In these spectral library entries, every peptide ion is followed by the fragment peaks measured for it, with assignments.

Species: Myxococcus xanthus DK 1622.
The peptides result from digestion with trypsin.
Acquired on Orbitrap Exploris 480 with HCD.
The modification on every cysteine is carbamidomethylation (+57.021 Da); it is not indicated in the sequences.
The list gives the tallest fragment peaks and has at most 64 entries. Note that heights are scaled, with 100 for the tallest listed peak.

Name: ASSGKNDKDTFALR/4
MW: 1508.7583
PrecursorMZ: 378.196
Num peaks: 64
253.660 4 y4 2+
264.175 9
271.177 6 y2-NH3
272.173 7
288.203 45 y2
292.698 11
303.178 8
315.664 4
343.209 5
359.241 100 y3
360.192 5
364.175 4
369.229 11
370.225 6
372.193 5
373.175 12
403.218 4 y10 3+
404.227 5
416.224 5
416.691 17
422.230 10 y11 3+
423.703 5
425.744 6 y7 2+
439.238 5
439.722 9
445.235 12
449.898 4
451.238 59 y12 3+
452.232 5
458.218 6
462.567 9
467.217 7
468.241 6
471.234 5
471.305 8
474.242 18
474.730 4
475.235 6
480.248 54 y13 3+
483.239 24
484.235 5
502.230 6
502.739 4 b10 2+
506.308 41 y4
510.762 4
517.751 5
526.753 16
531.277 5 y9-H2O 2+
531.758 5 y9-NH3 2+
532.258 5 y9-NH3 2+ isotope
540.278 19 y9 2+
543.285 9
546.276 6
562.276 5
604.333 5 y10 2+
607.358 40 y5
623.829 6 y11-H2O 2+
630.322 6
632.835 29 y11 2+
676.356 11 y12 2+
677.350 5
722.384 37 y6
759.375 5
814.429 4
ID confidence: 99%